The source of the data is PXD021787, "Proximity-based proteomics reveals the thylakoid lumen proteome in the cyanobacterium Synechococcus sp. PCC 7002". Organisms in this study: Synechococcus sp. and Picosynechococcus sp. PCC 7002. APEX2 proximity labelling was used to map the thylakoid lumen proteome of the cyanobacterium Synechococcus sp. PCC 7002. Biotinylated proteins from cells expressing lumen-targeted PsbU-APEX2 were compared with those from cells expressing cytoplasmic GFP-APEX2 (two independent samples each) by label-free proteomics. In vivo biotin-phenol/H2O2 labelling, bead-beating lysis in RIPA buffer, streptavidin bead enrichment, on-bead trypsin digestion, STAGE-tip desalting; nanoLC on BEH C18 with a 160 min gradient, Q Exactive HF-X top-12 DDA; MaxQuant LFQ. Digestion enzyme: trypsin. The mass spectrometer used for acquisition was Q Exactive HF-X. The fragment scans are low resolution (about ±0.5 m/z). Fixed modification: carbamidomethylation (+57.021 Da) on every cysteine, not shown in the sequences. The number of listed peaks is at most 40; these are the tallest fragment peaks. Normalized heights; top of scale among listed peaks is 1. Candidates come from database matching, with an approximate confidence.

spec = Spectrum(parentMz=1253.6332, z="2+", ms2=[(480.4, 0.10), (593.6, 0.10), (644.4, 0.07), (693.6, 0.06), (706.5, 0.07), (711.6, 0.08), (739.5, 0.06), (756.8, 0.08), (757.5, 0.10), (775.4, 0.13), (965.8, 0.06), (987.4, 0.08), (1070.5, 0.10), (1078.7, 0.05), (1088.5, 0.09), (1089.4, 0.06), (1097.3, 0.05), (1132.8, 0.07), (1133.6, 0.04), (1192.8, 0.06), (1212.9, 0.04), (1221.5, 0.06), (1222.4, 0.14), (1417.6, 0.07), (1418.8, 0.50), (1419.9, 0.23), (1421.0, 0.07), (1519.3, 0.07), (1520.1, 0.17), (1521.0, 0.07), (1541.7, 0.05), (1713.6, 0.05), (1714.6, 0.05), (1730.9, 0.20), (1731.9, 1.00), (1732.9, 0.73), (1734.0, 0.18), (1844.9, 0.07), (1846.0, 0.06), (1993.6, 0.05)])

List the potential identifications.
1) LEAGGSM[Oxidation]LPDTPENLMQIIGIYK [0.99]

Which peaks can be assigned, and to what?
480.4 (y(4)) | 593.6 (y(5)) | 644.4 (b(7)-H2O) | 706.5 (y(6)) | 757.5 (b(8)-H2O) | 775.4 (b(8)) | 987.4 (b(10)) | 1070.5 (b(11)-H2O) | 1078.7 (y(9)) | 1088.5 (b(11)) | 1089.4 (b(11) isotope) | 1097.3 (y(20)^2) | 1132.8 (y(21)^2) | 1192.8 (y(10)) | 1418.8 (y(12)) | 1419.9 (y(12) isotope) | 1520.1 (y(13)) | 1521.0 (y(13) isotope) | 1541.7 (b(15)) | 1731.9 (y(15)) | 1732.9 (y(15) isotope) | 1844.9 (y(16)) | 1846.0 (y(16) isotope)

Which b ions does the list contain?
b8, b10, b11 and b15.

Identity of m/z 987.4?
That peak, m/z 987.4, is b(10): the first 10 residues (LEAGGSMLPD), charge 1+.